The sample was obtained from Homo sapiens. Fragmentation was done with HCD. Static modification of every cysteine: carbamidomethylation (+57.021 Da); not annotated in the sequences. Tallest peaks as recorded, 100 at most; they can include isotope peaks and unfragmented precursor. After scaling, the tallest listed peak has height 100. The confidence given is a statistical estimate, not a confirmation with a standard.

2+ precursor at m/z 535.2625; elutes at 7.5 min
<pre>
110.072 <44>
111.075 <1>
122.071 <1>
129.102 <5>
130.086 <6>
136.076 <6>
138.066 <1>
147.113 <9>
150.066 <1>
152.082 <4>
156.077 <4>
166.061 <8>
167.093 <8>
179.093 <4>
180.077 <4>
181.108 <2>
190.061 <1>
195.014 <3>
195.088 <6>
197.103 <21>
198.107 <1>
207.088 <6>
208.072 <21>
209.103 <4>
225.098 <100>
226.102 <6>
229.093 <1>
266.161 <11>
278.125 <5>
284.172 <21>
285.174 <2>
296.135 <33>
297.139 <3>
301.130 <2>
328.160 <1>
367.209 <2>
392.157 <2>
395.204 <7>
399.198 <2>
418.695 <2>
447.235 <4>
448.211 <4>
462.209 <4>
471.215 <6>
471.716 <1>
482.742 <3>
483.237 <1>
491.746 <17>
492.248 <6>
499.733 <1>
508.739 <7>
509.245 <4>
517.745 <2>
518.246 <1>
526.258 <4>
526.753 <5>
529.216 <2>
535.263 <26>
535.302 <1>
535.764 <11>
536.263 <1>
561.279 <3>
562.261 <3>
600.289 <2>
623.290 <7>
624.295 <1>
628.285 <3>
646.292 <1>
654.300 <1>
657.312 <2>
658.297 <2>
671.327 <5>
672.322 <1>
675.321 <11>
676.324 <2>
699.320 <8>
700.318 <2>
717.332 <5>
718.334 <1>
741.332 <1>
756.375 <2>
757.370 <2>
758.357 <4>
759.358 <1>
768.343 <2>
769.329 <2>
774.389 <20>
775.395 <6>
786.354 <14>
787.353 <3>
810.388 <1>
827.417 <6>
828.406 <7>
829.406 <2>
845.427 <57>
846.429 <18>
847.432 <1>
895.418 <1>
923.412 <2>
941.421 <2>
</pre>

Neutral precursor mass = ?
1068.510 Da, which is the difference m/z − 1.00728 multiplied by 2.

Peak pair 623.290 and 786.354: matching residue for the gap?
The match is tyrosine (Y): gap 163.064, residue mass 163.063.

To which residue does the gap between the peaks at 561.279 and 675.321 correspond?
Spacing 114.042 -> asparagine (N), residue mass 114.043.

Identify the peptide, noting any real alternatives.
* SHAVNNYHK: 0.99

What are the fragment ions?
147.11 -> y1, 284.17 -> y2, 447.24 -> y3, 561.28 -> y4, 675.32 -> y5, 774.39 -> y6, 845.43 -> y7, 491.75 -> y8(2+), 225.10 -> b2, 296.14 -> b3, 395.20 -> b4, 623.29 -> b6, 786.35 -> b7, 923.41 -> b8, 462.21 -> b8(2+), 129.10 -> y1-18, 130.09 -> y1-17, 266.16 -> y2-18, 658.30 -> y5-17, 757.37 -> y6-17, 828.41 -> y7-17, 483.24 -> y8-17(2+), 207.09 -> b2-18, 278.13 -> b3-18, 768.34 -> b7-18, 769.33 -> b7-17, 197.10 -> a2, 367.21 -> a4, 758.36 -> a7, 895.42 -> a8, 526.26 -> precursor-18(2+), 526.75 -> precursor-17(2+), 535.26 -> precursor(2+), 181.11 -> int. HA-28, 209.10 -> int. HA, 229.09 -> int. NN, 301.13 -> int. YH, 328.16 -> int. VNN, 392.16 -> int. NNY, 399.20 -> int. AVNN, 529.22 -> int. NNYH, 110.07 -> imm. H, 136.08 -> imm. Y, 111.08 -> imm. H M+1, 198.11 -> a2 M+1, 226.10 -> b2 M+1, 285.17 -> y2 M+1, 297.14 -> b3 M+1, 492.25 -> y8(2+) M+1, 535.76 -> precursor(2+) M+1, 536.26 -> precursor(2+) M+2, 624.30 -> b6 M+1, 676.32 -> y5 M+1, 759.36 -> a7 M+1, 775.40 -> y6 M+1, 787.35 -> b7 M+1, 829.41 -> y7-17 M+1, 846.43 -> y7 M+1, 847.43 -> y7 M+2

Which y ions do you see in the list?
y1, y2, y3, y4, y5, y6, y7 and y8.

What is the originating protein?
Apolipoprotein B-100 (APOB, P04114), residues 446 to 454.